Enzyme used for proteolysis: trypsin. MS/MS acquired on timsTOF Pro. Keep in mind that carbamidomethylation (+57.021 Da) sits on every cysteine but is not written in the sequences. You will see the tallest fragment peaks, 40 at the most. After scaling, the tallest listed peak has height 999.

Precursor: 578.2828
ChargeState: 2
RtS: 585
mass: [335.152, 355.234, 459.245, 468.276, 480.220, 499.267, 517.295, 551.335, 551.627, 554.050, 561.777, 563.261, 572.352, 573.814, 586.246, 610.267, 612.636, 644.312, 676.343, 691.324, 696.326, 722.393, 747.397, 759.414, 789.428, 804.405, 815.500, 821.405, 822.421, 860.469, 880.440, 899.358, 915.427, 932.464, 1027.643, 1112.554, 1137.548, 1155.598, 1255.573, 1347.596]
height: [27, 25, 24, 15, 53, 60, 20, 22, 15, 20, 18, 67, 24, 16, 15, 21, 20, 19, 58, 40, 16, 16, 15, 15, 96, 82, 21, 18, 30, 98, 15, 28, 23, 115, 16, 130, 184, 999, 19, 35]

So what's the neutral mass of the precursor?
From (m/z − 1.00728) × 2 we get 1154.551 Da.

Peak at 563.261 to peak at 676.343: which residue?
The two peaks differ by 113.082; this matches leucine or isoleucine (L/I), residue mass 113.084.

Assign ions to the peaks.
335.152 y2 +CR
563.261 y4 +ID
676.343 y5 +L
789.428 y6 +L
860.469 y7 +A
499.267 y8++ +H
480.220 b4
821.405 b7 +LID

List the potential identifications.
- (+43.01)-DHALLIDCR	90%

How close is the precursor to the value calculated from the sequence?
A theoretical m/z of 578.2824 puts the error at +0.7 ppm.

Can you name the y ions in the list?
y2, y4, y5, y6, y7 and y8.

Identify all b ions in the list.
b4 and b7.